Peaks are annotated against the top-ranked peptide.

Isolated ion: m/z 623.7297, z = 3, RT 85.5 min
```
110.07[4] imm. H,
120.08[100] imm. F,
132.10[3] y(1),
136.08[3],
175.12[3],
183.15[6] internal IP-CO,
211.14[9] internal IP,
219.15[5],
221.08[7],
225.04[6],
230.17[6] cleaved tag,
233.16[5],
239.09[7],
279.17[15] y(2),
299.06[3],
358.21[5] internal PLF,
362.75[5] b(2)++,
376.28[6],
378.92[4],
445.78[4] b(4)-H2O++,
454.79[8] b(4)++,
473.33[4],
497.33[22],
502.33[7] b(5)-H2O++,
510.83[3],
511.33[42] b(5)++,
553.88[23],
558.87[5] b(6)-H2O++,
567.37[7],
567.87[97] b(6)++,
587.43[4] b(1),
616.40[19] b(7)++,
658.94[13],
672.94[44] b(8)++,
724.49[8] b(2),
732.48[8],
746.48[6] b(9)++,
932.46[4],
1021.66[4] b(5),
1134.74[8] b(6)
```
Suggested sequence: [TMT6plex]-K[TMT6plex]HPSLIPLFVFI - secure, 99%
Mods: a TMT 6/10/11-plex tag on the N-terminus and a TMT 6/10/11-plex tag on K1
Monoisotopic mass: 1868.1694 Da
Bond coverage: 10 of 11
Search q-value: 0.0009
Protein's organism: Mus musculus
Neutral mass: 1868.167 Da
Order not shown by the fragments: P3-S4

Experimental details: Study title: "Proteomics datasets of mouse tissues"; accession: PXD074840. The sample under study is from Mus musculus. Conditions of this sample: strain: C57BL/6N; sex: male and female mixed in TMT set. Proteins were cut into peptides with trypsin. The instrument in this experiment was Orbitrap Exploris 240; ions were fragmented by HCD.